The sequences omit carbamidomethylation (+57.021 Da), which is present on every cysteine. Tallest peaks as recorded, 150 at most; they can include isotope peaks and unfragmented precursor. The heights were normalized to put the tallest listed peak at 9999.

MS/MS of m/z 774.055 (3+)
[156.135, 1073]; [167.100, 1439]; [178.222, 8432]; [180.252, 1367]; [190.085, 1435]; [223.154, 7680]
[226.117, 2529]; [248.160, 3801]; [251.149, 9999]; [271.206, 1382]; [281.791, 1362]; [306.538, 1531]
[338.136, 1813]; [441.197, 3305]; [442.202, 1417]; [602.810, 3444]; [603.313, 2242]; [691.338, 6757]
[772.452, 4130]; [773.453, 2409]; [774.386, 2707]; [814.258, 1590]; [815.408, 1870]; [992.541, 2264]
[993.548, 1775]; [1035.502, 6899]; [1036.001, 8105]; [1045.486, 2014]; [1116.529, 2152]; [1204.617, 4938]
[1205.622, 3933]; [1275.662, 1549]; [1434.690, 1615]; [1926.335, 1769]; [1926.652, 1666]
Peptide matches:
1) HLPLDDPQEAPDGYPIKADTK	0.90
Modified residues: none
Formula: C103H158N26O35
Calculated monoisotopic mass: 2319.1383 Da
Intensity explained: 74%
Cleavages seen: 7 of 20
Source protein: LGFP repeat protein (MSMEG_2739, A0QVY4)
Protein's organism: Mycolicibacterium smegmatis
Residues whose order the peaks leave open: H1-L2, P3-D6, P7-E9, P11-D12, G13-Y14, P15-D19, T20-K21
Annotated peaks: 223.15 -> a2, 226.12 -> internal PQ, 248.16 -> y2, 251.15 -> b2, 441.20 -> internal PLDD, 442.20 -> internal PLDD 13C, 602.81 -> y11^2, 603.31 -> y11^2 13C, 691.34 -> b6, 772.45 -> y7, 773.45 -> y7 13C, 815.41 -> y15^2, 992.54 -> y9, 993.55 -> y9 13C, 1035.50 -> y19^2, 1036.00 -> y19^2 13C, 1045.49 -> b9, 1116.53 -> b10, 1204.62 -> y11, 1205.62 -> y11 13C, 1275.66 -> y12

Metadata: Taxon: Mycolicibacterium smegmatis. Conditions of this sample: material: cells; genotype: CarD-FLAG; treatment: anhydrotetracycline induction; dose: 1 ng/mL anhydrotetracycline; time: stationary phase (24 h); medium: Middlebrook 7H9 with 0.2% glycerol and 0.05% Tween 80; extract: anti-FLAG immunoprecipitation eluate. Digestion protease: trypsin. Instrument = Orbitrap Fusion Lumos; fragmentation = HCD.